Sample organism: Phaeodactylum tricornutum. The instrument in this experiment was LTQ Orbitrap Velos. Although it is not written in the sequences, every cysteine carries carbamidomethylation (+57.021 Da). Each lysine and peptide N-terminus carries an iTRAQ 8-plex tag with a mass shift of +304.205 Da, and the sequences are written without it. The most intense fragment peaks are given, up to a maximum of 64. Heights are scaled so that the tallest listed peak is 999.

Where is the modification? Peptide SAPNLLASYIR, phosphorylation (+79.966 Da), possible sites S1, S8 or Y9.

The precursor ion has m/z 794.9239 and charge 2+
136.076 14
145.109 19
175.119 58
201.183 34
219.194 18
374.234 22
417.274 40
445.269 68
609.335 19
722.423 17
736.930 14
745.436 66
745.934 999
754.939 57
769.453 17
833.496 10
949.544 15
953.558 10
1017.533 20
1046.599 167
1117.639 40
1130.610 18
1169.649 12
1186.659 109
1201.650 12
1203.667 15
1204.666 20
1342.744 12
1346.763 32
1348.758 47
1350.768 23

The site of modification is S1; the peptide is S(ph)APNLLASYIR. On the basis of y5+ at 609.335, y9+ at 1046.599 and y10+ at 1117.639, the site that fits is S1, not S8. The site that agrees with y5+ at 609.335, y9+ at 1046.599 and y10+ at 1117.639 is S1 and not Y9.

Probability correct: 99%
Labelled peaks: {"136.076": "imm Y", "175.119": "y1+", "445.269": "b2-H3PO4+", "609.335": "y5+", "722.423": "y6+", "745.934": "p-H3PO4++", "769.453": "b5-H3PO4+", "949.544": "y8+", "1046.599": "y9+", "1117.639": "y10+", "1203.667": "b9-H3PO4+", "1204.666": "b9-H3PO4+ iso1"}